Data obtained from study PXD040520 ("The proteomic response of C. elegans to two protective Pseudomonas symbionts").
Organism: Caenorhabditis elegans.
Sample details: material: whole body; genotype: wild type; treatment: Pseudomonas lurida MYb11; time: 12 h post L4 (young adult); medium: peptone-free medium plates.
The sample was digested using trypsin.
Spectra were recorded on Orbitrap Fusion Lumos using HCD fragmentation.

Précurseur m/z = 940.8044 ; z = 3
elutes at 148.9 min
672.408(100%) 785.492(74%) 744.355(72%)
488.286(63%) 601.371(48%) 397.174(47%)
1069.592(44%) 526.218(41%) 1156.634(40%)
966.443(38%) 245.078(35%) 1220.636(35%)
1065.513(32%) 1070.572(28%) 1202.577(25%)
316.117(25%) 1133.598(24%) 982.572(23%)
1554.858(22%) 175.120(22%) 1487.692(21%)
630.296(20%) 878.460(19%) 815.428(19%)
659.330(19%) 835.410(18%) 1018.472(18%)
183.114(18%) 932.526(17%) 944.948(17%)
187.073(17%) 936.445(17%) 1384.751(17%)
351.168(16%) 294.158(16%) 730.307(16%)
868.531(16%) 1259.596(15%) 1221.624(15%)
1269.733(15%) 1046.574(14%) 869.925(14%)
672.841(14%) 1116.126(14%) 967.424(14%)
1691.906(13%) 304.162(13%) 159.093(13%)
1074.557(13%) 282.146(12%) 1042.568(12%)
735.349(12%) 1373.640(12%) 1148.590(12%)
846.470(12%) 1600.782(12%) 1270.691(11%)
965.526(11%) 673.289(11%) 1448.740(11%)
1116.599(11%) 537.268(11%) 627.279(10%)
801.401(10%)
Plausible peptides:
1. (pyro)-QVADEFGVHVHGIDLSSNM(ox)LAIALER [secure, 99%]
PTMs: cyclisation to pyroglutamate on the N-terminus and oxidation on M19 | Precursor mass error: +0.1 ppm | Bonds covered: 21 of 25 | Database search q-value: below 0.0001 | Source protein: Phosphoethanolamine N-methyltransferase 2 (pmt-2, Q22993) | Residues whose order the peaks leave open: Q1-A3, V8-H9, A23-L24
Matched peaks:
672.408(100%) [y(6)] 785.492(74%) [y(7)] 744.355(72%) [b(14)²⁺]
488.286(63%) [y(4)] 601.371(48%) [y(5)] 397.174(47%) [b(4)]
1069.592(44%) [none] 526.218(41%) [b(5)] 1156.634(40%) [y(11)-CH4SO]
966.443(38%) [b(9)] 245.078(35%) [int(DE)] 1220.636(35%) [y(11)]
1065.513(32%) [b(10)] 1070.572(28%) [none] 1202.577(25%) [b(11)]
316.117(25%) [int(ADE)] 1133.598(24%) [y(10)] 982.572(23%) [y(9)-CH4SO]
1554.858(22%) [y(15)-CH4SO] 175.120(22%) [y(1)] 1487.692(21%) [b(14)]
630.296(20%) [b(12)²⁺] 878.460(19%) [y(16)²⁺] 815.428(19%) [none]
659.330(19%) [none] 835.410(18%) [b(16)-H2O²⁺] 1018.472(18%) [b(19)²⁺]
183.114(18%) [a(2)] 932.526(17%) [y(8)] 944.948(17%) [b(18)²⁺]
187.073(17%) [int(AD)] 936.445(17%) [b(18)-NH3²⁺] 1384.751(17%) [y(13)-CH4SO]
351.168(16%) [none] 294.158(16%) [int(GVH)] 730.307(16%) [b(7)]
868.531(16%) [y(8)-CH4SO] 1259.596(15%) [b(12)] 1221.624(15%) [none]
1269.733(15%) [none] 1046.574(14%) [y(9)] 869.925(14%) [none]
672.841(14%) [none] 1116.126(14%) [none] 967.424(14%) [none]
1691.906(13%) [y(16)-CH4SO] 304.162(13%) [y(2)] 159.093(13%) [none]
1074.557(13%) [y(20)²⁺] 282.146(12%) [b(3)] 1042.568(12%) [y(20)-CH4SO²⁺]
735.349(12%) [b(14)-H2O²⁺] 1373.640(12%) [none] 1148.590(12%) [none]
846.470(12%) [none] 1600.782(12%) [b(15)] 1270.691(11%) [none]
965.526(11%) [none] 673.289(11%) [b(6)] 1448.740(11%) [y(13)]
1116.599(11%) [none] 537.268(11%) [none] 627.279(10%) [none]
801.401(10%) [none]